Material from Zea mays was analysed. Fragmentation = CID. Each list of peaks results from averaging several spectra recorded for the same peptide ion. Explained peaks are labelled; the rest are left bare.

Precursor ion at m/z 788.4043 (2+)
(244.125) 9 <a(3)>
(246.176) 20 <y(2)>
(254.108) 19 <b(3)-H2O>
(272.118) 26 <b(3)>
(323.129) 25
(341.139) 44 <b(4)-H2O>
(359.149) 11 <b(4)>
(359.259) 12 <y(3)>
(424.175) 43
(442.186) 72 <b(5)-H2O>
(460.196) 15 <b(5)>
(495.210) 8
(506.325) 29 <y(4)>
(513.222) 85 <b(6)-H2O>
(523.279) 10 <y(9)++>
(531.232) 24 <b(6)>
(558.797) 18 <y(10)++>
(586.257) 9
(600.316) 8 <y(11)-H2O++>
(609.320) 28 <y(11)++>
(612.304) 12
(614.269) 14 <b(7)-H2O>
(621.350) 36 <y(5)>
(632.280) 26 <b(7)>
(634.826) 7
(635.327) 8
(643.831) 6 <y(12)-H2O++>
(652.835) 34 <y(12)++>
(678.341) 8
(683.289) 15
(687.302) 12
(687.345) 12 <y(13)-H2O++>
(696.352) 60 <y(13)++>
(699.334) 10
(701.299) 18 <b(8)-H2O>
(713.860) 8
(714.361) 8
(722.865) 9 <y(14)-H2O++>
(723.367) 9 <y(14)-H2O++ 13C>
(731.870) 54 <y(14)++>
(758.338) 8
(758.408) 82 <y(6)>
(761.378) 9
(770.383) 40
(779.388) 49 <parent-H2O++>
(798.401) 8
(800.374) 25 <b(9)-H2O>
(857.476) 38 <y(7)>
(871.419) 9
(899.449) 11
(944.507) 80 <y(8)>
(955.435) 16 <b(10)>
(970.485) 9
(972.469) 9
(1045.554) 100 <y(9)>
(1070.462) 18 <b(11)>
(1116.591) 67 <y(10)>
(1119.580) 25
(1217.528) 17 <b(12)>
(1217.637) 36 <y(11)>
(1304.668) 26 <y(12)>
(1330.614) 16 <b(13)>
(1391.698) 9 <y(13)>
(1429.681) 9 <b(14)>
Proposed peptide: (+42.01)-AASSTATSVHDFIVK
Probability correct: 99%
Modifications: acetylation on the N-terminus; Chemical formula: C69H110N18O24; Theoretical neutral mass: 1574.7940 Da; Bonds covered: 14 of 14